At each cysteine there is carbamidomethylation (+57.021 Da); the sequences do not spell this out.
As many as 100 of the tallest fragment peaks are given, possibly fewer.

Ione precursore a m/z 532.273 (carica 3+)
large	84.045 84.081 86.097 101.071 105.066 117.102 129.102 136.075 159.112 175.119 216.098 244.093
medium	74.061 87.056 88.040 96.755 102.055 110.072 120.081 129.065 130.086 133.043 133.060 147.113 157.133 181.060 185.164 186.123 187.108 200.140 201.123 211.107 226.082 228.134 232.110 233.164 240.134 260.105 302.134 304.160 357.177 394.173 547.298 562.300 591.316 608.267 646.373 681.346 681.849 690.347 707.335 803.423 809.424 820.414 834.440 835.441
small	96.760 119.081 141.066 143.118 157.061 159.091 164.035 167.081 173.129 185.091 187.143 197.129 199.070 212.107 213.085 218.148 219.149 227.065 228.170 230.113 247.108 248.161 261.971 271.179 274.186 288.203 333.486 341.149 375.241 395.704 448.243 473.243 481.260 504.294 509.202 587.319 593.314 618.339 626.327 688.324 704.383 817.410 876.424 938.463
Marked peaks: 84.045 -> imm(E-H2O); 84.081 -> imm(K-NH3); 86.097 -> imm(L/I); 101.071 -> imm(Q); 102.055 -> imm(E); 133.043 -> imm(C(cam)); 136.075 -> imm(Y); 175.119 -> y1; 199.070 -> b2-NH3; 216.098 -> b2; 271.179 -> y2-NH3; 288.203 -> y2; 547.298 -> y4; 562.300 -> y9²⁺; 626.327 -> y11²⁺; 646.373 -> y5; 681.346 -> y12-H2O²⁺; 681.849 -> y12-NH3²⁺; 690.347 -> y12²⁺; 809.424 -> y6; 938.463 -> y7
Candidates:
* SQQGAGKEYVCVIR | 99%
Modified residues: only the fixed ones; Share of listed intensity explained: 36%; From protein: Uncharacterized protein (TRIADDRAFT_19124, B3RLQ9); Position in protein: 117-130; Neutral mass: 1593.797 Da; Residues the ladder does not order: S1-Q2, G4-A5, G6-K7, C11-V12
Likely interfering peptide: DQLVVDCSK/2 at m/z 532.26, with 147.113 -> y1; 244.093 -> b2; 357.177 -> b3; 394.173 -> y3; 509.202 -> y4; 608.267 -> y5; 707.335 -> y6

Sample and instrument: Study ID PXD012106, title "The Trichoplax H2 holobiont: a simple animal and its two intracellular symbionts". The material is from Trichoplax sp. H2. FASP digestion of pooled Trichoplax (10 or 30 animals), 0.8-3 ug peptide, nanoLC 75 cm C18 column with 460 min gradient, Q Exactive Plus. Conditions of this sample: material: whole animals. The proteins underwent trypsin digestion. How were the ions fragmented? By HCD.